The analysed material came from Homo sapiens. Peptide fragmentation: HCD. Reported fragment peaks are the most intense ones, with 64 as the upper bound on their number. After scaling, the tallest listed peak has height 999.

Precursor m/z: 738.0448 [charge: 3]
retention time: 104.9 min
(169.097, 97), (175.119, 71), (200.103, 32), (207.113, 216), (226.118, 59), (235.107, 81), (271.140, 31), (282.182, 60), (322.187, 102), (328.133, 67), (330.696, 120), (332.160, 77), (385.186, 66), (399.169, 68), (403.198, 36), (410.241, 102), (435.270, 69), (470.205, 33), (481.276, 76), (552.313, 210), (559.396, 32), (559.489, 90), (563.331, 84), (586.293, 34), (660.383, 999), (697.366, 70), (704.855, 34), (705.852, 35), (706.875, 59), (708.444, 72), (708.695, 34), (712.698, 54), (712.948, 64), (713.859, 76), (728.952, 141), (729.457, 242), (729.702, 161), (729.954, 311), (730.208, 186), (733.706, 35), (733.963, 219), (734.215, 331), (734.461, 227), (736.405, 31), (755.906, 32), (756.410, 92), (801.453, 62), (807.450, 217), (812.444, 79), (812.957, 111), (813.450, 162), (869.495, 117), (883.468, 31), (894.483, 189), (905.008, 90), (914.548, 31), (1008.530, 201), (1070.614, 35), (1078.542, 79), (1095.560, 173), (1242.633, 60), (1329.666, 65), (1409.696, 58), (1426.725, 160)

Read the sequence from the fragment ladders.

At charge 3+, a precursor m/z of 738.0448 gives a neutral mass of 2211.113 Da.

y fragments, read from the C-terminus, starting with one water and one proton (19.018):
y1 175.119: +156.101 = R
y2 322.187: +147.068 = F
y3 435.270: +113.083 = L/I
y4 563.331: +128.061 = Q
y5 660.383: +97.052 = P
y6 807.450: +147.067 = F
y7 894.483: +87.033 = S
y8 1008.530: +114.047 = N
y9 1095.560: +87.030 = S
y10 1242.633: +147.073 = F
y11 1329.666: +87.033 = S
y12 1426.725: +97.059 = P
MH+ minus the last y ion: 785.39 = a stretch of undetermined residues

b series, read from the N-terminus, starting from a proton (1.007):
b2 235.107: +234.100 = a gap that may be A + Y, or F + S, or H + P (this step gives no order)
b3 332.160: +97.053 = P
b4 403.198: +71.038 = A
b? 883.468: +480.270 = a stretch of undetermined residues

b 403.198 plus y 1426.725 differs from the neutral mass plus two protons by 383.20 = a stretch of undetermined residues

The steps fix [234.100]PA[383.20]PSFSNSFPQLFR, where a mass stands for residues that they leave open. Mass does not tell L from I, so L stands for either.

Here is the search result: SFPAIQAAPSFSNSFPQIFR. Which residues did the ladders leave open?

234.100 Da is SF, whose residues add up to 234.100.
383.20 Da is IQAA, whose residues add up to 383.217.
Its calculated mass is 2211.111 Da, and the precursor gives 2211.113.

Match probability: 0.99
Identified fragments: y1 175.119 | y2 322.187 | y3 435.270 | y4 563.331 | y5 660.383 | y5^2 330.696 | y6 807.450 | y7 894.483 | y8 1008.530 | y9 1095.560 | y10 1242.633 | y11 1329.666 | y12 1426.725 | y12^2 713.859 | b2 235.107 | b3 332.160 | b4 403.198 | b9 883.468 | y9-NH3 1078.542 | y12-NH3 1409.696 | y12-H2O^2 704.855 | b4-H2O 385.186 | b7-H2O 697.366 | a2 207.113 | internal PA 169.097 | internal QA 200.103 | internal PQ 226.118 | internal QAA 271.140 | internal PAI 282.182 | internal PAIQ 410.241 | internal PAIQA 481.276 | internal PAIQAA 552.313